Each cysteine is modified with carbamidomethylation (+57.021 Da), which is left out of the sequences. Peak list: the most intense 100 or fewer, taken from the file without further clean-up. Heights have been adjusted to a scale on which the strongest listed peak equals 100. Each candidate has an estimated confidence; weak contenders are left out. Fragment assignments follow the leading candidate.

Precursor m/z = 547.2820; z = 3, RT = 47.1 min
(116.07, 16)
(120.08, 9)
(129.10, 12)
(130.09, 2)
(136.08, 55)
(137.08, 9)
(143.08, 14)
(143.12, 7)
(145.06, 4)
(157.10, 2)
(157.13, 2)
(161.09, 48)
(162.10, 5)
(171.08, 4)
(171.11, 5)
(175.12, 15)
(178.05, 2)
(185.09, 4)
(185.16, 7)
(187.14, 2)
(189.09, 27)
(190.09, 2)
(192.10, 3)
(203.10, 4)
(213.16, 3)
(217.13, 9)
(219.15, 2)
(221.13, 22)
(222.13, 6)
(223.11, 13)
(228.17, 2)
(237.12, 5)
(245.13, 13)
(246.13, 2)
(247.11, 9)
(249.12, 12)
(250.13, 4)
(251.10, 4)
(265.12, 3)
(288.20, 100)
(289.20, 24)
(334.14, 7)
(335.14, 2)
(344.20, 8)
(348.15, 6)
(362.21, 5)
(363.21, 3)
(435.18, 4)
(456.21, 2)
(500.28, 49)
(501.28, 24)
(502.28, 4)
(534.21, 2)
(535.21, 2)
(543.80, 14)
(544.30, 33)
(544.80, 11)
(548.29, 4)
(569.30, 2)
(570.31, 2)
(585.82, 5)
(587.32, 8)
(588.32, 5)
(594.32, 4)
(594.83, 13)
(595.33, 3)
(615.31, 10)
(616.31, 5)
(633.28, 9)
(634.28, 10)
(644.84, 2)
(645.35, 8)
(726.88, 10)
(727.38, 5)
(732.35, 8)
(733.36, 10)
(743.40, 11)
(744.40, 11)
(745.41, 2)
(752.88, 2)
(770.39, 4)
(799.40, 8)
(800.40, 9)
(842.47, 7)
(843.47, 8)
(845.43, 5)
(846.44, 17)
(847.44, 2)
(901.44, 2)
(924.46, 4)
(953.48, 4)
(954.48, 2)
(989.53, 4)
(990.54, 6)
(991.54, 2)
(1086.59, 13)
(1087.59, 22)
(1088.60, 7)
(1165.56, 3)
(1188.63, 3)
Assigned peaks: y1 at 175.12 | y2 at 288.20 | y4 at 500.28 | y5 at 615.31 | y6 at 743.40 | y7 at 842.47 | y8 at 989.53 | y9 at 1086.59 | y9++ at 543.80 | y10++ at 594.32 | y11++ at 644.84 | b2 at 189.09 | b13++ at 733.36 | y10-NH3++ at 585.82 | b2-H2O at 171.08 | b3-H2O at 334.14 | b4-H2O at 435.18 | b6-H2O at 633.28 | a2 at 161.09 | internal TT-H2O at 185.09 | internal TT at 203.10 | internal PF-CO at 217.13 | internal SY-CO at 223.11 | internal VK at 228.17 | internal YT-CO at 237.12 | internal PF at 245.13 | internal YT-H2O at 247.11 | internal SY at 251.10 | internal YT at 265.12 | internal PFV at 344.20 | internal KDPD at 456.21 | internal PFVKD at 587.32 | immonium F at 120.08 | immonium Y at 136.08 | immonium Y iso1 at 137.08 | a2 iso1 at 162.10 | b2 iso1 at 190.09 | internal PF iso1 at 246.13 | y2 iso1 at 289.20 | b3-H2O iso1 at 335.14 | y4 iso1 at 501.28 | y4 iso2 at 502.28 | internal PFVKD iso1 at 588.32 | y5 iso1 at 616.31 | y6 iso1 at 744.40 | y6 iso2 at 745.41
Putative peptide: TSYTTPFVKDPDLR - 99%
Modifications: none
Elemental formula: C74H114N18O24
Bonds covered: 11 of 13
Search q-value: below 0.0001
Protein's organism: Amycolatopsis mediterranei
Residues the ladder does not order: T1-S2, P11-D12

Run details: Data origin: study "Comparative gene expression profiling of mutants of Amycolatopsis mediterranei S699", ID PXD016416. Organism of origin: Amycolatopsis mediterranei S699. Conditions of this sample: material: cells. Protein cleavage by trypsin. Run on Q Exactive.